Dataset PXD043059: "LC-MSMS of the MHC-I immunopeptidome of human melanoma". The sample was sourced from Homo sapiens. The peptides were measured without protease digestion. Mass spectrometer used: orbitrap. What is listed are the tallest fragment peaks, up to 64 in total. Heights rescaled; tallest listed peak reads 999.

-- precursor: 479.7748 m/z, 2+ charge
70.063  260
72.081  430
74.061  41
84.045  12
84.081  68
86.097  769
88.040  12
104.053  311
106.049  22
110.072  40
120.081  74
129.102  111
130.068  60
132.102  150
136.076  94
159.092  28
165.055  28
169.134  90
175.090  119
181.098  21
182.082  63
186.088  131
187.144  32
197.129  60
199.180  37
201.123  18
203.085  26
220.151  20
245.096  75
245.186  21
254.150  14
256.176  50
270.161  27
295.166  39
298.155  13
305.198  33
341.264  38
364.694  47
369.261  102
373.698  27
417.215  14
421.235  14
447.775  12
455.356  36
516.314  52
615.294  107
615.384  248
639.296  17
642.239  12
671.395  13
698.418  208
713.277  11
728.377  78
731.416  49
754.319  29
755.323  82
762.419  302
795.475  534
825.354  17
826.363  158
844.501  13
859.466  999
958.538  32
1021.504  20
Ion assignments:
132.10,y1
245.19,y2
516.31,y4
615.38,y5
762.42,y6
859.47,y7
197.13,b2
698.42,y6-CH4SO
795.48,y7-CH4SO
421.24,y7-H2O++
169.13,a2
447.78,p-CH4SO++
958.54,p
245.10,int. PM(ox)
256.18,int. VR
615.29,int. PM(ox)VRD
728.38,int. PM(ox)VRDL
70.06,imm(P)
72.08,imm(V)
86.10,imm(L/I)
88.04,imm(D)
104.05,imm(M)
Candidate sequences:
- VPM(ox)VRDLL (prob. 0.99)
Theoretical neutral mass: 957.5317 Da; Error: +3.4 ppm; Share of listed intensity explained: 72%; Bonds covered: 6 of 7; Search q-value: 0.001; Species: Homo sapiens; Measured neutral mass: 957.535 Da